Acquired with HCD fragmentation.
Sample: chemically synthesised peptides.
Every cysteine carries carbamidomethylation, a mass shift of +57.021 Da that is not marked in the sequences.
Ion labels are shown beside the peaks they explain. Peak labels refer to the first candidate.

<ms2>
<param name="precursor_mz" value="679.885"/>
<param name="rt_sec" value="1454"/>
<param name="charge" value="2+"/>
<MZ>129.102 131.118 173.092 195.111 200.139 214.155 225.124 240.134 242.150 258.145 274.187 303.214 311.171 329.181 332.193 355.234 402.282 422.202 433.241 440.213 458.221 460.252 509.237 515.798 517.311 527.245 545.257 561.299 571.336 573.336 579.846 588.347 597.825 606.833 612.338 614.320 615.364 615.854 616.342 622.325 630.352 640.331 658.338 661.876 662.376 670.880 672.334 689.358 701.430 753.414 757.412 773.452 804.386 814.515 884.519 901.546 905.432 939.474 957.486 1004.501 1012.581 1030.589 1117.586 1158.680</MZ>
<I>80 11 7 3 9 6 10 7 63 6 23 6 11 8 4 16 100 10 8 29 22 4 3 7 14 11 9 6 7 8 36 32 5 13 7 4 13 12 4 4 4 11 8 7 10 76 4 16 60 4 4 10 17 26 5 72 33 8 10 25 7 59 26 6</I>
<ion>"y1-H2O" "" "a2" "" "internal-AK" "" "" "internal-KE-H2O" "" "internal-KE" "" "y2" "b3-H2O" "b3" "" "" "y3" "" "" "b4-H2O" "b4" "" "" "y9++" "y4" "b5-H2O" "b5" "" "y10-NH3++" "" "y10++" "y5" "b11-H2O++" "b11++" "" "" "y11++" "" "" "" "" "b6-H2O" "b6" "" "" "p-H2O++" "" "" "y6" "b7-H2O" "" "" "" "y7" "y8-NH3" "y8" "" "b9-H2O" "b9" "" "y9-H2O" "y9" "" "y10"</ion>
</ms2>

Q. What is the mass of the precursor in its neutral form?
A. With 1.00728 as the proton mass, (m/z − 1.00728) × 2 = 1357.755 Da.

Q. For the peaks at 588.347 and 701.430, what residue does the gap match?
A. For a gap of 113.083, the match is leucine or isoleucine (L/I), with residue mass 113.084.

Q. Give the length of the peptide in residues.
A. It contains 12 residues.

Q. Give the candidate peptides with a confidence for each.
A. EAKESILADVRK - 99%

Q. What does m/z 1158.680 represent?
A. Ion y10 is the peak at m/z 1158.680: the last 10 residues (KESILADVRK), charge 1+.

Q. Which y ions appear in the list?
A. y2, y3, y4, y5, y6, y7, y8, y9, y10 and y11.